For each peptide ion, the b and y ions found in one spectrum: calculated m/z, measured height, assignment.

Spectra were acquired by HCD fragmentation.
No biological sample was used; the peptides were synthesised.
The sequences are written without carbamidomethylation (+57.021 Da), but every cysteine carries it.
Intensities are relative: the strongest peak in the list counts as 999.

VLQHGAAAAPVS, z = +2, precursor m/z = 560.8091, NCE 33
* moz=106.050; i=30; label=y1
* moz=205.118; i=70; label=y2
* moz=213.160; i=10; label=b2
* moz=302.171; i=709; label=y3
* moz=339.190; i=20; label=b7²⁺
* moz=341.218; i=20; label=b3
* moz=373.208; i=70; label=y4
* moz=374.709; i=90; label=b8²⁺
* moz=410.227; i=130; label=b9²⁺
* moz=458.754; i=90; label=b10²⁺
* moz=478.277; i=60; label=b4
* moz=535.299; i=50; label=b5
* moz=606.336; i=120; label=b6
* moz=677.373; i=180; label=b7
* moz=748.410; i=410; label=b8
* moz=819.447; i=999; label=b9

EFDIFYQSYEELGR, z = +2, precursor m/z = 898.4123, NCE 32
* moz=175.119; i=50; label=y1
* moz=232.140; i=120; label=y2
* moz=277.118; i=110; label=b2
* moz=345.224; i=130; label=y3
* moz=392.145; i=559; label=b3
* moz=474.267; i=130; label=y4
* moz=505.229; i=110; label=b4
* moz=603.310; i=120; label=y5
* moz=652.298; i=50; label=b5
* moz=766.373; i=180; label=y6
* moz=815.361; i=10; label=b6
* moz=853.405; i=609; label=y7
* moz=981.464; i=579; label=y8
* moz=1144.527; i=999; label=y9
* moz=1291.595; i=979; label=y10
* moz=1404.679; i=100; label=y11
* moz=1519.706; i=90; label=y12

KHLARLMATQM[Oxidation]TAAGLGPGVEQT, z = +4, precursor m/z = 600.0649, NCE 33
* moz=120.066; i=520; label=y1
* moz=127.087; i=83; label=b3³⁺
* moz=248.124; i=166; label=y2
* moz=266.161; i=83; label=b2
* moz=377.167; i=62; label=y3
* moz=433.234; i=229; label=b11³⁺
* moz=466.916; i=208; label=b12³⁺
* moz=511.800; i=125; label=b9²⁺
* moz=514.274; i=62; label=b14³⁺
* moz=575.829; i=583; label=b10²⁺
* moz=649.347; i=291; label=b11²⁺
* moz=687.331; i=291; label=y7
* moz=699.871; i=354; label=b12²⁺
* moz=735.389; i=416; label=b13²⁺
* moz=770.908; i=250; label=b14²⁺
* moz=799.419; i=999; label=b15²⁺
* moz=800.415; i=354; label=y8
* moz=855.961; i=229; label=b16²⁺
* moz=857.436; i=83; label=y9
* moz=884.471; i=291; label=b17²⁺
* moz=961.509; i=187; label=b19²⁺

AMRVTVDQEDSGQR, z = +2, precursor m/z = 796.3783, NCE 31
* moz=175.119; i=250; label=y1
* moz=359.186; i=250; label=b3
* moz=447.231; i=999; label=y4
* moz=773.397; i=874; label=b7
* moz=819.359; i=749; label=y7
* moz=934.386; i=125; label=y8
* moz=1134.502; i=250; label=y10
* moz=1145.526; i=749; label=b10
* moz=1233.571; i=125; label=y11

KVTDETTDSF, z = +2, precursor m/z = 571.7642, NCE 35
* moz=166.086; i=999; label=y1
* moz=228.171; i=60; label=b2
* moz=253.118; i=509; label=y2
* moz=329.218; i=100; label=b3
* moz=337.671; i=10; label=b6²⁺
* moz=368.145; i=20; label=y3
* moz=444.245; i=130; label=b4
* moz=489.225; i=10; label=b9²⁺
* moz=573.288; i=120; label=b5
* moz=674.336; i=120; label=b6
* moz=775.383; i=80; label=b7
* moz=890.410; i=300; label=b8
* moz=977.442; i=110; label=b9